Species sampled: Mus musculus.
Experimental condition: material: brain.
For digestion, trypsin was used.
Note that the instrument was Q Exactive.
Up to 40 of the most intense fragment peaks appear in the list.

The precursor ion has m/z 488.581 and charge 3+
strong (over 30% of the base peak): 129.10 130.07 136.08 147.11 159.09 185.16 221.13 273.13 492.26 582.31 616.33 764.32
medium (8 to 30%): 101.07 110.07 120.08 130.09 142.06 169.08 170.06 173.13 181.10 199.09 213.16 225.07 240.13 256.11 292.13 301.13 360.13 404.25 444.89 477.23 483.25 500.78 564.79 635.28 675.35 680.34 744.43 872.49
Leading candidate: NWYQQKPDGTVK
Match confidence: secure, 99%
Molecular formula: C66H98N18O20
Monoisotopic mass: 1462.7205 Da
Share of listed intensity explained: 59%
Bonds covered: 8 of 11
Neutral mass: 1462.721 Da
Stretches of unproven order: P7-D8, G9-V11
Identified fragments: 582.31 -> y10 2+, 616.33 -> y6, 273.13 -> a2, 129.10 -> y1-H2O, 136.08 -> immonium Y, 492.26 -> y9-NH3 2+, 147.11 -> y1, 159.09 -> immonium W, 130.09 -> y1-NH3, 292.13 -> YQ internal, 404.25 -> y4, 101.07 -> immonium Q, 744.43 -> y7, 301.13 -> b2, 872.49 -> y8, 675.35 -> y11 2+, 500.78 -> y9 2+